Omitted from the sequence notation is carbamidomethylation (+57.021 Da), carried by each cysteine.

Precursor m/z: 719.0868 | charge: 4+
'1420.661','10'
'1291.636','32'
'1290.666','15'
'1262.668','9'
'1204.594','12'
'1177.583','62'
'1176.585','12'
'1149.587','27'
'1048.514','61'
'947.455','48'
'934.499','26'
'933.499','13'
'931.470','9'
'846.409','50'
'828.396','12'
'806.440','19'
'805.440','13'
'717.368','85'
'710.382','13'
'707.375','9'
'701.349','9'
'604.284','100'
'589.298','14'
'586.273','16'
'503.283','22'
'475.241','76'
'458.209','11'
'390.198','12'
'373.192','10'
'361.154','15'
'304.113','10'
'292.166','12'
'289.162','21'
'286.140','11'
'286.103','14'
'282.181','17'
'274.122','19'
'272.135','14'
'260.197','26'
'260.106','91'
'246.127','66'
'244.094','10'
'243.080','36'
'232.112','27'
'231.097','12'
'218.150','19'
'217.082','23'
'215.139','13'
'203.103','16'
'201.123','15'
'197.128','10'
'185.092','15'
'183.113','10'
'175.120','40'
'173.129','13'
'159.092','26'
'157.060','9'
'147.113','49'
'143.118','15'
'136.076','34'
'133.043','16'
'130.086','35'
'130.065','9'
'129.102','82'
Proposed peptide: VCLSSEYKEDNKESGVTTEIEWNR (prob. 99%)
Chemical formula: C121H189N33O46S; Matched intensity: 62%; Bond coverage: 13 of 23; Protein's organism: Treponema denticola; Precursor neutral mass: 2872.318 Da; Stretches of unproven order: V1-C2, S4-K12, G15-V16
Peaks accounted for:
ion	m/z
imm(C(cam))	133.043
imm(Y)	136.076
imm(W)	159.092
internal LS-CO	173.129
y1	175.120
internal LS-H2O	183.113
internal TT-H2O	185.092
internal LS	201.123
internal TT	203.103
internal SE	217.082
internal TE	231.097
a2	232.112
internal CL-CO	246.127
b2	260.106
y2-NH3	272.135
internal CL	274.122
internal SSE-H2O	286.103
y2	289.162
internal YK	292.166
internal SSE	304.113
internal CLS	361.154
b3	373.192
y3-NH3	458.209
y3	475.241
y4-H2O	586.273
y4	604.284
y5	717.368
y6-H2O	828.396
y6	846.409
y7	947.455
y8	1048.514
y10	1204.594
y11	1291.636
y12	1420.661
Likely also present: RLWYSVQNEIK, charge 2, m/z 718.39; its peaks: y1 147.113, y2 260.197, y4 503.283, b6 805.440, b7 933.499, b9 1176.585

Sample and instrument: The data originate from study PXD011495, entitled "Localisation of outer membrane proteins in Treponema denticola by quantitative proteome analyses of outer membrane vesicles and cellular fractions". Sample from Treponema denticola ATCC 35405. Sample details: strain: ATCC 35405. The proteins underwent trypsin digestion. Instrument | Q Exactive.